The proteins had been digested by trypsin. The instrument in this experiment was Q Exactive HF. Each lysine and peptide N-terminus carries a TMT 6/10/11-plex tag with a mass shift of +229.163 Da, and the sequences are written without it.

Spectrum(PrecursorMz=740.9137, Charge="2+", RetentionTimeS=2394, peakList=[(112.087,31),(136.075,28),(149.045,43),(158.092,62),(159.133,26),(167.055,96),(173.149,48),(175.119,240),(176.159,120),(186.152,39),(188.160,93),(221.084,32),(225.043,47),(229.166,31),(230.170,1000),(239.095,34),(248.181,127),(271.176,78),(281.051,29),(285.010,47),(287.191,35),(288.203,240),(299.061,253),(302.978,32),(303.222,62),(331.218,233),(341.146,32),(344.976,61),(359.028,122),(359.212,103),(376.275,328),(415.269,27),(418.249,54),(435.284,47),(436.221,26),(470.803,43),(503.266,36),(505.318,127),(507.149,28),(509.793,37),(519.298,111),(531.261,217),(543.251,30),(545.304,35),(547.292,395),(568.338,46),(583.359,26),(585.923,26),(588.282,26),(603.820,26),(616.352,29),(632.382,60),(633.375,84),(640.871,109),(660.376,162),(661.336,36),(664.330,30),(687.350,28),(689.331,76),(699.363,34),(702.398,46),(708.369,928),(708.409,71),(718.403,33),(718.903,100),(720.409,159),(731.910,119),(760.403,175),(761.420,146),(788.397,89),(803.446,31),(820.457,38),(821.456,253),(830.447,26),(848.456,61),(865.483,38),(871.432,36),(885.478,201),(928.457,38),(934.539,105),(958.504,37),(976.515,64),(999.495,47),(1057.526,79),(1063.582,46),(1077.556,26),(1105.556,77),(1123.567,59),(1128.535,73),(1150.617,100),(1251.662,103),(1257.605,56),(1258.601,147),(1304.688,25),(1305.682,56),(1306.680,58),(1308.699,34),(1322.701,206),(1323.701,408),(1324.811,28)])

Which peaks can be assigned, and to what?
230.170 intact tag
303.222 a1
331.218 b1
376.275 y1
418.249 b2
505.318 y2
519.298 a3
547.292 b3
616.352 y3-17
632.382 a4
633.375 y3
660.376 b4
702.398 y4-18
720.409 y4
731.910 p-18(2+)
761.420 b5
803.446 y5-18
820.457 a6
821.456 y5
830.447 b6-18
848.456 b6
934.539 y6
958.504 b7-18
976.515 b7
1063.582 y7
1077.556 a8
1105.556 b8
1150.617 y8

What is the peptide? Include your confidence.
* TSEITSQEK 99%